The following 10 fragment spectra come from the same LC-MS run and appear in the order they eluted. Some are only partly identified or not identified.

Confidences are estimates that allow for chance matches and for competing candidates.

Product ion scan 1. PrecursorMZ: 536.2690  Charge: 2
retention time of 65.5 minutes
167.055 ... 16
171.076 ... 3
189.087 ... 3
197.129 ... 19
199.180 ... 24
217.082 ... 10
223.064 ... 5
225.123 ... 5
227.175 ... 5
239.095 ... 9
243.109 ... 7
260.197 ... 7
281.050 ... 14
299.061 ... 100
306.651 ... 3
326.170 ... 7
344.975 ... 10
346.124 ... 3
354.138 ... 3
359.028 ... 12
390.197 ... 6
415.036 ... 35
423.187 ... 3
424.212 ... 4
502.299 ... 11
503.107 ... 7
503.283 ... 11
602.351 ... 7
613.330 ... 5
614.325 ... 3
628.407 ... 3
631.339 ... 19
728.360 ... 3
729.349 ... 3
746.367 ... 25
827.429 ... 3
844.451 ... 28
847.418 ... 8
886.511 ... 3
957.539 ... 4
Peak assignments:
260.197 → y2
502.299 → y4
631.339 → y5
746.367 → y6
847.418 → y7
424.212 → y7++
225.123 → b2
326.170 → b3
613.330 → y5-H2O
728.360 → y6-H2O
729.349 → y6-NH3
423.187 → b4-H2O
197.129 → a2
346.124 → int. TDE
Peptide matches: {"[Gln->pyro-Glu]-QITDENQIK": "firm"}
Formula: C45H74N12O18
Protein: Aspartyl/glutamyl-tRNA(Asn/Gln) amidotransferase subunit B (gatB, O66766)
Position in protein: 414-422
Species: Aquifex aeolicus

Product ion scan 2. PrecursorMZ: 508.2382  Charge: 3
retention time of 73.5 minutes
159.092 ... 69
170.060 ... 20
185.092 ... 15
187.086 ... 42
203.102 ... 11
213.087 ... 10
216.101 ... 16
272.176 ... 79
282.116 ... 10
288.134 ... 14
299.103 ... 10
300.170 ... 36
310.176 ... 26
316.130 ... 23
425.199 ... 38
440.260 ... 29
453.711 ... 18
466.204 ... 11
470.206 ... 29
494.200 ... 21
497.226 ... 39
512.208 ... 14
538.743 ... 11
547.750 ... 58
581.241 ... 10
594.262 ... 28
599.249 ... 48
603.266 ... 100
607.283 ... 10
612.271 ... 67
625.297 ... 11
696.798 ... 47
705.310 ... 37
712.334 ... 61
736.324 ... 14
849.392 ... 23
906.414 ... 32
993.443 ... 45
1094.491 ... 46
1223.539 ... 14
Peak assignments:
310.176 → y2
470.206 → y3
599.249 → y4
712.334 → y5
849.392 → y6
425.199 → y6++
906.414 → y7
453.711 → y7++
993.443 → y8
497.226 → y8++
1094.491 → y9
547.750 → y9++
1223.539 → y10
612.271 → y10++
705.310 → y11++
300.170 → b2
581.241 → y4-H2O
538.743 → y9-H2O++
603.266 → y10-H2O++
696.798 → y11-NH3++
272.176 → a2
288.134 → int. WE-CO
316.130 → int. WE
159.092 → W immonium
Peptide matches: {"LWETSGHLEC[Carbamidomethyl]YK": "firm"}
Formula: C68H99N17O21S
Protein: Threonine--tRNA ligase (thrS, O67583)
Position in protein: 304-315
Species: Aquifex aeolicus

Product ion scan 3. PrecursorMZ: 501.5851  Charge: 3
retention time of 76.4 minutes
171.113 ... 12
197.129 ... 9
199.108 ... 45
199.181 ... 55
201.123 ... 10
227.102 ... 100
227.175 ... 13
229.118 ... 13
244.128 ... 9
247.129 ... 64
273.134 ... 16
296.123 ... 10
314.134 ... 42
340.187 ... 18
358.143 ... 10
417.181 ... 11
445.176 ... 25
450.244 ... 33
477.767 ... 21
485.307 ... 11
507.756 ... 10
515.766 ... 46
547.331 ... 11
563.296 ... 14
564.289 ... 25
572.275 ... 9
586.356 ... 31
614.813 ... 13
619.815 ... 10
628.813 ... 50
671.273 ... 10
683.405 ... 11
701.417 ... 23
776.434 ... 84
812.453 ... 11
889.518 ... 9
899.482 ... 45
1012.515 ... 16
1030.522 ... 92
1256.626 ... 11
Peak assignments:
247.129 → y2
485.307 → b4
586.356 → b5
683.405 → b6
899.482 → b8
450.244 → b8++
1030.522 → b9
515.766 → b9++
564.289 → b10++
1256.626 → b11
628.813 → b11++
229.118 → y2-H2O
1012.515 → b9-H2O
171.113 → int. TP-CO
199.108 → int. TP
227.102 → int. PE
244.128 → int. KD
296.123 → int. PTD-H2O
314.134 → int. PTD
340.187 → int. PEL
358.143 → int. MPE
445.176 → int. PTDM
671.273 → int. PTDMPE
Peptide matches: {"KKDITPTDMPELD": "firm"}
Formula: C64H107N15O24S
Protein: Chaperonin GroEL (groEL, O67943)
Position in protein: 533-545
Species: Aquifex aeolicus

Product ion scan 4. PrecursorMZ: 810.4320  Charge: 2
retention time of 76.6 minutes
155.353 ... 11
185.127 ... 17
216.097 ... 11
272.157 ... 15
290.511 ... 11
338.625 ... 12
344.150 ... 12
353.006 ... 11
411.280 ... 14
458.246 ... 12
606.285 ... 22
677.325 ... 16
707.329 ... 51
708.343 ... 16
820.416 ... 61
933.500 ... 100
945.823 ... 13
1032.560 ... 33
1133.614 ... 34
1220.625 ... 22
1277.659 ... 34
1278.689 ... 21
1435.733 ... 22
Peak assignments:
606.285 → y6
707.329 → y7
820.416 → y8
933.500 → y9
1032.560 → y10
1133.614 → y11
1220.625 → y12
1277.659 → y13
1435.733 → y15
185.127 → b2
272.157 → b3
344.150 → y3-NH3
458.246 → y9-H2O++
216.097 → int. SAG
Peptide matches: {"LASAGSTVIITGTSGER": "firm"}
Formula: C67H118N20O26
Protein: 3-oxoacyl-[acyl-carrier-protein] reductase FabG (fabG, O67610)
Position in protein: 27-43
Species: Aquifex aeolicus

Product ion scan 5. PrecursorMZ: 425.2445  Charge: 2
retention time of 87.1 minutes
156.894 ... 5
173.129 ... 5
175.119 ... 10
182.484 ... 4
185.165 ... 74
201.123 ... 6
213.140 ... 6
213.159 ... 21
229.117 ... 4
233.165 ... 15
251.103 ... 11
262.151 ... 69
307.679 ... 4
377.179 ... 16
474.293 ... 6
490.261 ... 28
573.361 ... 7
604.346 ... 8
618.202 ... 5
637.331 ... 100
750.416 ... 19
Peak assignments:
175.119 → y1
262.151 → y2
377.179 → y3
490.261 → y4
637.331 → y5
750.416 → y6
213.159 → b2
185.165 → a2
201.123 → int. ID-CO
229.117 → int. ID
Peptide matches: {"VLFIDSR": "tentative", "VLFLDSR": "tentative"}
I/L variants: identical fragment masses.

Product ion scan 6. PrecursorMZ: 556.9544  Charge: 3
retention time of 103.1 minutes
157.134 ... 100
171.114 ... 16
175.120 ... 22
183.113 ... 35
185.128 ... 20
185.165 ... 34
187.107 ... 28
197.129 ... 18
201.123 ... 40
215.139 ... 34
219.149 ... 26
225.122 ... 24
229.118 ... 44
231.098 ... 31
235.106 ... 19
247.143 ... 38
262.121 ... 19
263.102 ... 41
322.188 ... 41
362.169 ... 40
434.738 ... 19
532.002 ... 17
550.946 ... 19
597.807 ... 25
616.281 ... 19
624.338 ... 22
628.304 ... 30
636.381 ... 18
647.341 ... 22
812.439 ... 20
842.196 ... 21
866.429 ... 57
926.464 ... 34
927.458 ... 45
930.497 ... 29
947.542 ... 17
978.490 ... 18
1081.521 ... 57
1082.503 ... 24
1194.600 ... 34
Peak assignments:
866.429 → y7
1081.521 → y9
1194.600 → y10
597.807 → y10++
647.341 → y11++
229.118 → b2
201.123 → a2
Peptide matches: {"IDFVLSQGEEEFKK": "good"}
Formula: C76H117N17O25
Protein: DUF86 domain-containing protein (aq_1668, O67584)
Position in protein: 165-178
Species: Aquifex aeolicus

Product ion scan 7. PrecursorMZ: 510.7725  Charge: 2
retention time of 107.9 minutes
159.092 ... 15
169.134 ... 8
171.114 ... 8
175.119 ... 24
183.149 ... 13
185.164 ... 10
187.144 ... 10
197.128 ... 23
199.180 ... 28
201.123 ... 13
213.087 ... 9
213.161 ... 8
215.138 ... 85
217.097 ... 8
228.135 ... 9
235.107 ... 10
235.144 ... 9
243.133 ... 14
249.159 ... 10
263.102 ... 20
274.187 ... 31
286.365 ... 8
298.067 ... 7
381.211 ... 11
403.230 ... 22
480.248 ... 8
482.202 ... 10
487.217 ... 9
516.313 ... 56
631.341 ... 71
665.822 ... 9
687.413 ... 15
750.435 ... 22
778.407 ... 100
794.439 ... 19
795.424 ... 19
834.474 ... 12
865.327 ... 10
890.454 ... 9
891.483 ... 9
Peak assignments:
175.119 → y1
274.187 → y2
403.230 → y3
516.313 → y4
631.341 → y5
778.407 → y6
891.483 → y7
243.133 → b2
487.217 → b4-H2O
215.138 → a2
235.107 → int. FD-CO
263.102 → int. FD
Peptide matches: {"EIFDLEVR": "firm"}
Formula: C46H73N11O15
Protein: Archaemetzincin (aq_459, O66764)
Position in protein: 26-33
Species: Aquifex aeolicus

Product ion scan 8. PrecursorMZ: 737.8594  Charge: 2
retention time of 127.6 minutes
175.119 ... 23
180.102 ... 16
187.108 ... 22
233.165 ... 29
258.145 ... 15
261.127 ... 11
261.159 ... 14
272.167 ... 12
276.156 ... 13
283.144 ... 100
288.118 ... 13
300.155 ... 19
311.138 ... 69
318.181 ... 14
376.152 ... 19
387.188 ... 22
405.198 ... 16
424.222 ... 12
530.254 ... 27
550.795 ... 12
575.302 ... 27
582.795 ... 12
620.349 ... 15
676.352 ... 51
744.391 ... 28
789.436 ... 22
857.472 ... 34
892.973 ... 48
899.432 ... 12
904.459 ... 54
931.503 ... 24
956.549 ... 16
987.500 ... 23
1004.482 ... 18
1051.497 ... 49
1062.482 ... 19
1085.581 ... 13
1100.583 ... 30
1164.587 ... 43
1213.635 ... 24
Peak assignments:
276.156 → y2
405.198 → y3
575.302 → y5
676.352 → y6
789.436 → y7
904.459 → y8
1051.497 → y9
1164.587 → y10
582.795 → y10++
311.138 → b2
424.222 → b3
258.145 → y2-H2O
387.188 → y3-H2O
987.500 → y9-CH4SO
1100.583 → y10-CH4SO
550.795 → y10-CH4SO++
283.144 → a2
261.127 → int. LM[Oxidation]
300.155 → int. GIE
376.152 → int. LM[Oxidation]D
Peptide matches: {"YFLM[Oxidation]DITGIEEK": "firm"}
Formula: C67H103N13O22S
Protein: Uncharacterized protein (aq_199, O66578)
Position in protein: 146-157
Species: Aquifex aeolicus
Likely interfering peptide: LFGAEVITIPEER [z=2] - y1 175.119, b2 261.159, b3 318.181, y4 530.254, y6 744.391, y7 857.472, y9 1085.581, y11 1213.635

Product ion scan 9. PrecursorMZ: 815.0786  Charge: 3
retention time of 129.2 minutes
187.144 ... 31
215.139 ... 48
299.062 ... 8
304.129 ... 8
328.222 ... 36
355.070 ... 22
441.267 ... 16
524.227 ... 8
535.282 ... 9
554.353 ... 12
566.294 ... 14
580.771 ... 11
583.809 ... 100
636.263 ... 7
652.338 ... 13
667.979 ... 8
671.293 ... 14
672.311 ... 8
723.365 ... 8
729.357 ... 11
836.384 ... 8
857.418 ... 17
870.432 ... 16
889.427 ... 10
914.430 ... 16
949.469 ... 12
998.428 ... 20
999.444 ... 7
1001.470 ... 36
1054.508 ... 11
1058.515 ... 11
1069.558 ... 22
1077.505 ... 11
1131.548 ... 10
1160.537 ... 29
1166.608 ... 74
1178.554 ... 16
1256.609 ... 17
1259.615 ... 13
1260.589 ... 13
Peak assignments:
1069.558 → y9
535.282 → y9++
1166.608 → y10
583.809 → y10++
566.294 → b5
729.357 → b6
857.418 → b7
914.430 → b8
1077.505 → b9
1178.554 → b10
1160.537 → b10-H2O
580.771 → b10-H2O++
1259.615 → b11-H2O
1260.589 → b11-NH3
636.263 → int. PPYYD
Peptide matches: {"VDTHLYQGYTVPPYYDSLLAK": "good"}
Formula: C115H167N25O34
Protein: Biotin carboxylase (accC1, O67580)
Position in protein: 364-384
Species: Aquifex aeolicus

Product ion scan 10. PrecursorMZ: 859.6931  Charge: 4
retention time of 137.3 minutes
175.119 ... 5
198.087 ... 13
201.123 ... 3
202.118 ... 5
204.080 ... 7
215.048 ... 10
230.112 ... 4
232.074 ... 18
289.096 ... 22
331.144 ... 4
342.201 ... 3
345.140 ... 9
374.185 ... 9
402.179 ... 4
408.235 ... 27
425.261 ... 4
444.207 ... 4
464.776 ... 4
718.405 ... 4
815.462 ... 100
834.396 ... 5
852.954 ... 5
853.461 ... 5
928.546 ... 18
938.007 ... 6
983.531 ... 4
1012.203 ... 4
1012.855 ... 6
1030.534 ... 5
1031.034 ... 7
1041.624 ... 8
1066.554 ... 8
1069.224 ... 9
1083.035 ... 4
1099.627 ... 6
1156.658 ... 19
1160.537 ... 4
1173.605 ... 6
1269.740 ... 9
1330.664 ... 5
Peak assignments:
175.119 → y1
425.261 → y3
718.405 → y6
815.462 → y7
408.235 → y7++
928.546 → y8
464.776 → y8++
1041.624 → y9
1156.658 → y10
1269.740 → y11
852.954 → y15++
938.007 → y17++
1099.627 → y20++
232.074 → b2
289.096 → b3
402.179 → b4
204.080 → a2
374.185 → a4
201.123 → int. LS
331.144 → int. C[Carbamidomethyl]GL
342.201 → int. IDI
853.461 → y15++ isotope
Peptide matches: {"AC[Carbamidomethyl]GLSDEDFDKPLIGIANSYIDIIPGHVHLR": "good"}
Formula: C153H239N41O47S
Protein: Dihydroxy-acid dehydratase (ilvD, O67009)
Position in protein: 23-53
Species: Aquifex aeolicus

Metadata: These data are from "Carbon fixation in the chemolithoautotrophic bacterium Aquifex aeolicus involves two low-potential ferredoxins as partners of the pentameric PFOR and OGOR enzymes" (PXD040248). Taxonomy: Aquifex aeolicus. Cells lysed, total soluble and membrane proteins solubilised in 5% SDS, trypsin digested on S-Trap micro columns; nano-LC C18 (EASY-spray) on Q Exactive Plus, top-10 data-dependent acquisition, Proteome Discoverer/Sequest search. Sample conditions: strain: VF5; material: cells; medium: SME mineral medium with H2/CO2 and thiosulfate; time: late exponential phase; extract: soluble fraction. Cleaved with trypsin. Fragmentation by HCD.